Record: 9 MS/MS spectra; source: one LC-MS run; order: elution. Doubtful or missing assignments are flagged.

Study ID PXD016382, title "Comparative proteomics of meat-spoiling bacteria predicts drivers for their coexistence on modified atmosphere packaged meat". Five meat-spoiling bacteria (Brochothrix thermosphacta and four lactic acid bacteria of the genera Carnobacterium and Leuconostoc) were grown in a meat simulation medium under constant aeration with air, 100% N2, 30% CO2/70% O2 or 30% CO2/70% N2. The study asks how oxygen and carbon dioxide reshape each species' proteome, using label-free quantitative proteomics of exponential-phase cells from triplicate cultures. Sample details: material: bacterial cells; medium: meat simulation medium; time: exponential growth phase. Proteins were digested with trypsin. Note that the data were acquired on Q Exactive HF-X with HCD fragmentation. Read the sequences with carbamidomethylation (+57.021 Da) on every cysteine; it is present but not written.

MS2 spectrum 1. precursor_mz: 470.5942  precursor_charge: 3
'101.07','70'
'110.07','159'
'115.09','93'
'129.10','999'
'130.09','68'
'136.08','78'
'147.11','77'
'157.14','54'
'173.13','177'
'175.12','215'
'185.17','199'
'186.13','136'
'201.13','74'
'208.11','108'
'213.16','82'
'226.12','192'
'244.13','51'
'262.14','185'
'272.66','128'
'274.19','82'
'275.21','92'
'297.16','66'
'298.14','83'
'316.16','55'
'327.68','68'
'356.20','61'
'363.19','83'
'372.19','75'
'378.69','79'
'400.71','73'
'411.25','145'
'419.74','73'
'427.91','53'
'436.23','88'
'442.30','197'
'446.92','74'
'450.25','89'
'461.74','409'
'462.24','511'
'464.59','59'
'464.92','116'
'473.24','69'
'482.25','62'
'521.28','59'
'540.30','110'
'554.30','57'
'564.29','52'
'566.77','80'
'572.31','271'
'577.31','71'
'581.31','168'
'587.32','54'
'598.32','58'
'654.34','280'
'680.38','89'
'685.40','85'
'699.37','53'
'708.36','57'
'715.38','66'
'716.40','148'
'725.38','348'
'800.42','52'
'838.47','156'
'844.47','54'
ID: AGKDTVLANEHVR (confidence 0.99)
Modifications: none | Calculated mass: 1408.7423 Da | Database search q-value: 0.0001 | Organism: Brochothrix thermosphacta
Assigned peaks: y1 (175.12) | y2 (274.19) | y3 (411.25) | y4 (540.30) | y5 (654.34) | y5++ (327.68) | y6 (725.38) | y6++ (363.19) | y7 (838.47) | y7++ (419.74) | y10++ (577.31) | y11+++ (427.91) | y12+++ (446.92) | b4 (372.19) | b5 (473.24) | b6 (572.31) | b7 (685.40) | y6-NH3 (708.36) | b6-H2O (554.30) | a2 (101.07) | parent-H2O+++ (464.59) | parent-NH3+++ (464.92) | int DTV-H2O (298.14) | int DTV (316.16) | Imm-H (110.07)

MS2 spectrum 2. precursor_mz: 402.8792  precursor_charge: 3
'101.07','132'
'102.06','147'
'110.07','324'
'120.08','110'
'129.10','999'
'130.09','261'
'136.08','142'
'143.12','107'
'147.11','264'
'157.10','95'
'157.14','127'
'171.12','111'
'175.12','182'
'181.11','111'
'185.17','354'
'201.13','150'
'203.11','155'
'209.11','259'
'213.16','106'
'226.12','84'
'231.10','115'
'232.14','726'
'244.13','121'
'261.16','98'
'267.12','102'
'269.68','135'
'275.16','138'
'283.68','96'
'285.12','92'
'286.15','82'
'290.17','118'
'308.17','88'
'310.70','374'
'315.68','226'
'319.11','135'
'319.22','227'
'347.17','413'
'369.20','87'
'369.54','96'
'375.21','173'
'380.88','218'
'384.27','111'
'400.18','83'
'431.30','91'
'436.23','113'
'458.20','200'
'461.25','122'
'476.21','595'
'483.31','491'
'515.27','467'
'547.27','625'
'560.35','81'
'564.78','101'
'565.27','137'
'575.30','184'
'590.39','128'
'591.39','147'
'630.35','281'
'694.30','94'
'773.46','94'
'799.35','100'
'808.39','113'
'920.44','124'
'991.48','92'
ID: LGDIDKEAAM[Oxidation]K (confidence 0.90)
Modifications: oxidation on M10 | Calculated mass: 1205.5962 Da | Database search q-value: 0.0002
Assigned peaks: y1 (147.11) | y4 (436.23) | y5 (565.27) | y7 (808.39) | y8++ (461.25) | y10++ (547.27) | b2 (171.12) | b3 (286.15) | y1-H2O (129.10) | y1-NH3 (130.09) | y10-CH4SO++ (515.27) | a2 (143.12) | Imm-E (102.06)
Probably mixed in: IRVNM[Oxidation]VEDGR, charge 3, m/z 402.21; its peaks: y2 (232.14) | y3 (347.17) | y4 (476.21) | b4 (483.31) | b5 (630.35)

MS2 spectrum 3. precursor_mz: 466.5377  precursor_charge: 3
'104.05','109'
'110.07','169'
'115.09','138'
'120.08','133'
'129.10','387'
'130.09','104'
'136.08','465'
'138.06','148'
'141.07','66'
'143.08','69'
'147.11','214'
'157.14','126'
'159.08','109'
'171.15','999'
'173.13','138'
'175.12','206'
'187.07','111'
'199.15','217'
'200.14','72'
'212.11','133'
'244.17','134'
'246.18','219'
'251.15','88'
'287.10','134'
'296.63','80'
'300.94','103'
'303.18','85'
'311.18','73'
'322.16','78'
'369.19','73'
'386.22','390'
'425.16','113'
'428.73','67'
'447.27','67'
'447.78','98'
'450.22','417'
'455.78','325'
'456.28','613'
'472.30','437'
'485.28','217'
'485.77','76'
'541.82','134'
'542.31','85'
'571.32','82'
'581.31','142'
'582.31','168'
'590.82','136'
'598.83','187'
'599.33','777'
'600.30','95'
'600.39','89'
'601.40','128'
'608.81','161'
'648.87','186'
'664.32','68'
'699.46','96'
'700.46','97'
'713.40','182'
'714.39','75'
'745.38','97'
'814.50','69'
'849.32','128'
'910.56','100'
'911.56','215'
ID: MM[Oxidation]HGFNDVQM[Oxidation]R (confidence 0.60); M[Oxidation]MHGFNDVQM[Oxidation]R (confidence 0.30)
The doubt is over which residue is modified.
Organism: Brochothrix thermosphacta
Assigned peaks (first sequence): y1 (175.12) | y2 (322.16) | y3 (450.22) | y5 (664.32) | b7 (849.32) | b7++ (425.16) | y3-CH4SO (386.22) | Imm-M (104.05) | Imm-H (110.07) | Imm-F (120.08)

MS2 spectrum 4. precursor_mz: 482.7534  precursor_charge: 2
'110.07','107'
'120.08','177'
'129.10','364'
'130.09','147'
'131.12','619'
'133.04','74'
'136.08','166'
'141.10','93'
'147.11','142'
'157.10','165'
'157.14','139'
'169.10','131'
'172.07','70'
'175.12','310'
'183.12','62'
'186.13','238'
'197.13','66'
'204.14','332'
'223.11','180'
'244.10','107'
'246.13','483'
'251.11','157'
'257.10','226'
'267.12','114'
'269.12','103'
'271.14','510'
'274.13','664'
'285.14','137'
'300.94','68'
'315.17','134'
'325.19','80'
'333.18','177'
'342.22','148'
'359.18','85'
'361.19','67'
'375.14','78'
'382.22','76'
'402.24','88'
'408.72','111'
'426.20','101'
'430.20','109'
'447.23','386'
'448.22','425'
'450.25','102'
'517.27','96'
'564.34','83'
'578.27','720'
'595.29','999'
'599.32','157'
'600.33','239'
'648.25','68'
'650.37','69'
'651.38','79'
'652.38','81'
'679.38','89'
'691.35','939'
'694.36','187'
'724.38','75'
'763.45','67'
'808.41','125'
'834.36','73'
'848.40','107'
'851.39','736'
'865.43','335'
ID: VGNVFSADR (confidence 0.99)
Modifications: none | Calculated mass: 963.4774 Da | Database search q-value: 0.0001 | Organism: Brochothrix thermosphacta
Assigned peaks: y1 (175.12) | y3 (361.19) | y4 (448.22) | y5 (595.29) | y6 (694.36) | y7 (808.41) | y8 (865.43) | b2 (157.10) | b3 (271.14) | y5-NH3 (578.27) | y8-NH3 (848.40) | a2 (129.10) | Imm-F (120.08)
Probably mixed in: ICIMNEGK, charge 2, m/z 482.74; its peaks: y1 (147.11) | y2 (204.14) | b2 (274.13) | y3 (333.18) | y4 (447.23) | y6 (691.35) | y7 (851.39)

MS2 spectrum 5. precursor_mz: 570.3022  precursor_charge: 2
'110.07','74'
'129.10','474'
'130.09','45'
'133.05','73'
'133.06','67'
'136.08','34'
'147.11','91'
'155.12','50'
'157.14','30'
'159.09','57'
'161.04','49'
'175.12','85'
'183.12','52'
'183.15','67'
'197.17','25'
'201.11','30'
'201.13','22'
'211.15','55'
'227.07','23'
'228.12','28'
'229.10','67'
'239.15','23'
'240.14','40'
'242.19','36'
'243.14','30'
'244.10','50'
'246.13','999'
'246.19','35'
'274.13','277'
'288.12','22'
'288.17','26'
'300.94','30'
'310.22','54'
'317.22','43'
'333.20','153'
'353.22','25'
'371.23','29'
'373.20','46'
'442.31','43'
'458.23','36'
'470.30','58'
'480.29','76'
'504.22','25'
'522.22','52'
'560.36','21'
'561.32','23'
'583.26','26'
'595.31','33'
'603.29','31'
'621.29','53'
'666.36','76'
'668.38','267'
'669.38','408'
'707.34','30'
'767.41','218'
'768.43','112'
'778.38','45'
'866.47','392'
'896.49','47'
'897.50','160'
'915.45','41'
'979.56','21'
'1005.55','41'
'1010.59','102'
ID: CIVTADYAVK (confidence 0.99)
Modifications: only the fixed ones | Calculated mass: 1138.5692 Da | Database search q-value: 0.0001
Assigned peaks: y1 (147.11) | y2 (246.19) | y3 (317.22) | y4 (480.29) | y5 (595.31) | y6 (666.36) | y7 (767.41) | y8 (866.47) | y9 (979.56) | b2 (274.13) | b3 (373.20) | y1-H2O (129.10) | y1-NH3 (130.09) | a1 (133.05) | a2 (246.13) | int VT-H2O (183.12) | int VT (201.13) | int TAD (288.12) | Imm-Y (136.08)
Probably mixed in: KLEVPAPIDR, charge 2, m/z 569.34; its peaks: y1 (175.12) | b2 (242.19) | b3 (371.23) | b4 (470.30) | y6 (668.38) | y8 (896.49)

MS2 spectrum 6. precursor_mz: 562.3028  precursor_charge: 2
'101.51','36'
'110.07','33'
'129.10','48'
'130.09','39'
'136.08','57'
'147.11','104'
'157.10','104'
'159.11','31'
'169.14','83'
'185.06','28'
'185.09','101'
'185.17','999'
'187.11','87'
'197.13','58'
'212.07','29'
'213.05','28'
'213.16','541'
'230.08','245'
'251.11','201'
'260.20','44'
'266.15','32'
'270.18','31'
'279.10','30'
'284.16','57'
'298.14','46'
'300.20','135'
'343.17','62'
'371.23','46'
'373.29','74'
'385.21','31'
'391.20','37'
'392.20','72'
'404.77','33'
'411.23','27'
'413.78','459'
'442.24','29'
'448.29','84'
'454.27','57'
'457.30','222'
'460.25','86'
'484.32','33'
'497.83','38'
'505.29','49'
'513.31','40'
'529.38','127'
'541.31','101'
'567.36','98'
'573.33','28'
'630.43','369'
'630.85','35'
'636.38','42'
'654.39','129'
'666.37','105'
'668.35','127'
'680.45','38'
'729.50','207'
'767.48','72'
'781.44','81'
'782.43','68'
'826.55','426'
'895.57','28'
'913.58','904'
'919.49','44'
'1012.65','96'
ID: DNLLYINMK (confidence 0.90)
Modifications: none | Calculated mass: 1122.5743 Da | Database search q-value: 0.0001 | Organism: Brochothrix thermosphacta
Assigned peaks: y1 (147.11) | y3 (392.20) | y4 (505.29) | y5 (668.35) | y6 (781.44) | b2 (230.08) | b3 (343.17) | y1-H2O (129.10) | y1-NH3 (130.09) | b2-H2O (212.07) | b2-NH3 (213.05) | Imm-Y (136.08)

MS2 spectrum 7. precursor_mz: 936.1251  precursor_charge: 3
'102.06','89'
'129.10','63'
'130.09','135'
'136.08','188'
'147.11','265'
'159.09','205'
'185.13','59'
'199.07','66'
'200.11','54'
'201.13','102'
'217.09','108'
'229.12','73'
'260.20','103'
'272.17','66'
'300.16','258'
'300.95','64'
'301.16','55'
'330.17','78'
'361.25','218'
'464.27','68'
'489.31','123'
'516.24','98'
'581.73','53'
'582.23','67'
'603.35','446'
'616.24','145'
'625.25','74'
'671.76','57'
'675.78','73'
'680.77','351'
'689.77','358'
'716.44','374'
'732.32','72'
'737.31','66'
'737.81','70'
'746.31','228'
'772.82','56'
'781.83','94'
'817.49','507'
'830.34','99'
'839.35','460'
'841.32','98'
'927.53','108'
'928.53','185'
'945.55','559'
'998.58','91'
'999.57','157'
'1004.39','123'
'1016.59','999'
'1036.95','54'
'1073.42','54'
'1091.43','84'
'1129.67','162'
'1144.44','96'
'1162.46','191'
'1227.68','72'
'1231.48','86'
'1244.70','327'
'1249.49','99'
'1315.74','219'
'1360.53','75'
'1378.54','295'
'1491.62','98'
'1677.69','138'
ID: WEEHGSDYSASELADIAQTINQTIK (confidence 0.99)
Modifications: none | Calculated mass: 2805.3093 Da | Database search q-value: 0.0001 | Organism: Brochothrix thermosphacta
Assigned peaks: y1 (147.11) | y2 (260.20) | y3 (361.25) | y4 (489.31) | y5 (603.35) | y6 (716.44) | y7 (817.49) | y8 (945.55) | y9 (1016.59) | y10 (1129.67) | y11 (1244.70) | y12 (1315.74) | b4 (582.23) | b7 (841.32) | b8 (1004.39) | b9 (1091.43) | b10 (1162.46) | b10++ (581.73) | b11 (1249.49) | b11++ (625.25) | b12 (1378.54) | b12++ (689.77) | b13 (1491.62) | b13++ (746.31) | b14++ (781.83) | b15 (1677.69) | b15++ (839.35) | y1-H2O (129.10) | y1-NH3 (130.09) | y8-H2O (927.53) | y8-NH3 (928.53) | y8-H2O++ (464.27) | y9-H2O (998.58) | y9-NH3 (999.57) | y11-NH3 (1227.68) | b9-H2O (1073.42) | b11-H2O (1231.48) | b11-H2O++ (616.24) | b12-H2O (1360.53) | b12-H2O++ (680.77) | b13-H2O++ (737.31) | b14-H2O++ (772.82) | b15-H2O++ (830.34) | int LA (185.13) | int SE-H2O (199.07) | int AQ (200.11) | int DI-CO (201.13) | int SE (217.09) | int DI (229.12) | int LAD (300.16) | int SEL (330.17) | Imm-E (102.06) | Imm-Y (136.08) | Imm-W (159.09) | b13-H2O++ M+1 (737.81)

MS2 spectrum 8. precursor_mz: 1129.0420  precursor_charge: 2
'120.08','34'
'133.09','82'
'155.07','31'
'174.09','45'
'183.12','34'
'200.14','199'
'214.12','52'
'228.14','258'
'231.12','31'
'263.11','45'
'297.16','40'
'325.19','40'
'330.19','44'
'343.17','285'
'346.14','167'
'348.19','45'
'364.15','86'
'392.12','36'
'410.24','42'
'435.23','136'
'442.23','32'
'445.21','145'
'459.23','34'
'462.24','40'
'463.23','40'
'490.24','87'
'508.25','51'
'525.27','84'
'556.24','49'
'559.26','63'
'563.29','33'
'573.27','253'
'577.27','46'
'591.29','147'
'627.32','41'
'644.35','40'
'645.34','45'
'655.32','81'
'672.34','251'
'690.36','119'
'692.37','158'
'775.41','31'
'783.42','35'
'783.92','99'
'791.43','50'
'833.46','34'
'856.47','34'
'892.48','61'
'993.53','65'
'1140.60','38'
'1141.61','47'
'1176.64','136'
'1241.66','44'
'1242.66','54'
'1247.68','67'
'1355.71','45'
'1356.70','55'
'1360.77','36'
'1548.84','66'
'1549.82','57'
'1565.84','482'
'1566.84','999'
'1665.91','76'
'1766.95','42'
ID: M[Oxidation]EDWDGFLAPYQQTVAELK (confidence 0.60)
Assigned peaks: y10 (1176.64) | y11 (1247.68) | y12 (1360.77) | b3 (392.12) | Imm-F (120.08)

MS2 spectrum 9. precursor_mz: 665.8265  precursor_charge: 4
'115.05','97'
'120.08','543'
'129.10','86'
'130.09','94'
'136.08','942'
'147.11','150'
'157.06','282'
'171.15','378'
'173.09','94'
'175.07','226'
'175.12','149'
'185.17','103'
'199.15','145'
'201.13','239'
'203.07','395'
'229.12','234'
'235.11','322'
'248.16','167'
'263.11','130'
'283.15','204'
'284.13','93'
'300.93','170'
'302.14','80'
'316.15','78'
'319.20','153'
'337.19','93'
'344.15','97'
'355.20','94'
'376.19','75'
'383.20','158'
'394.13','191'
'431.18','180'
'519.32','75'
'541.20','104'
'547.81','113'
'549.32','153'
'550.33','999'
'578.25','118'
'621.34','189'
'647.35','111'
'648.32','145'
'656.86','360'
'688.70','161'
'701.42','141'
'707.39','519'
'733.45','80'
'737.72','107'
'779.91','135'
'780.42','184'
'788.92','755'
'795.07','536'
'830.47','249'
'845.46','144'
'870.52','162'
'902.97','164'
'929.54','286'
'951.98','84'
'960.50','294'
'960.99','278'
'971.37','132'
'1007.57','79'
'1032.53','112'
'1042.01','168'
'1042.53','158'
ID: SDLDFYDDIYTAFSHHLTSIATK (confidence 0.99)
Modifications: none | Calculated mass: 2659.2442 Da | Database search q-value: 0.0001 | Organism: Brochothrix thermosphacta
Assigned peaks: y1 (147.11) | y2 (248.16) | y3 (319.20) | y5 (519.32) | y7 (733.45) | y8 (870.52) | y9 (1007.57) | y10++ (547.81) | y11++ (621.34) | y12++ (656.86) | y13++ (707.39) | y14++ (788.92) | y15++ (845.46) | y16++ (902.97) | y17++ (960.50) | y18++ (1042.01) | b2 (203.07) | b3 (316.15) | b4 (431.18) | b5 (578.25) | b8 (971.37) | y1-H2O (129.10) | y1-NH3 (130.09) | y14-H2O++ (779.91) | y14-NH3++ (780.42) | y17-NH3++ (951.98) | a2 (175.07) | int TA (173.09) | int SI (201.13) | int DL (229.12) | int FS (235.11) | int DF (263.11) | int DLD (344.15) | int LDF (376.19) | int YDD (394.13) | int DFYD (541.20) | Imm-F (120.08) | Imm-Y (136.08)